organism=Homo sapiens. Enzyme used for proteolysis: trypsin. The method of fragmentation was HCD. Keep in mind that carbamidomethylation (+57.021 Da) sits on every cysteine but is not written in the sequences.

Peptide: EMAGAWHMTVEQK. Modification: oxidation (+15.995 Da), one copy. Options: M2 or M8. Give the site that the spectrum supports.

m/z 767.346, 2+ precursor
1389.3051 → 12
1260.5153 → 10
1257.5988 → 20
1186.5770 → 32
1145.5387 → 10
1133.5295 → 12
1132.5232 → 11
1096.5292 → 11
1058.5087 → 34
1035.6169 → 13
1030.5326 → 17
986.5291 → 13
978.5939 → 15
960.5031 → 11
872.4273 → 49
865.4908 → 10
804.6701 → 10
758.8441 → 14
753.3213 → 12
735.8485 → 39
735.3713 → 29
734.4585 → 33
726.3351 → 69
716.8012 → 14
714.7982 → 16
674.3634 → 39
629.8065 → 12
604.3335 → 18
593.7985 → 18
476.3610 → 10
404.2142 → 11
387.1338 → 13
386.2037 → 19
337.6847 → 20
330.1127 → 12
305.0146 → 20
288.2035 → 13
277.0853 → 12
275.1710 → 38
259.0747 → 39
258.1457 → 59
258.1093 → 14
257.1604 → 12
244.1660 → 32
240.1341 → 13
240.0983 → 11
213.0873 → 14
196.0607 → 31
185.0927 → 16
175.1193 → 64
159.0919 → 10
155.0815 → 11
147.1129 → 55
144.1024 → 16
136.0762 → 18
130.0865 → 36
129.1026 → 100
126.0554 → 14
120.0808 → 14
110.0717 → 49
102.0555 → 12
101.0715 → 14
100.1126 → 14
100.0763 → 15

Fits M2, not M8: y7 at 872.4273, y8 at 1058.5087 and y10 at 1186.5770. With the modification at M2, the peptide reads EM(+15.99)AGAWHMTVEQK.

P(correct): 99%
Interpreted peaks: 129.1026 is y1-H2O; 258.1457 is y2-NH3; 147.1129 is y1; 110.0717 is Imm-H; 872.4273 is y7; 259.0747 is b2-H2O; 275.1710 is y2; 130.0865 is y1-NH3; 1058.5087 is y8; 1186.5770 is y10; 735.3713 is y6; 1257.5988 is y11; 386.2037 is y3-H2O; 604.3335 is y5; 101.0715 is Imm-Q; 213.0873 is b2-CH4SO; 387.1338 is b4-H2O; 330.1127 is b3-H2O; 257.1604 is y2-H2O; 277.0853 is b2; 102.0555 is a1; 404.2142 is y3; 159.0919 is Imm-W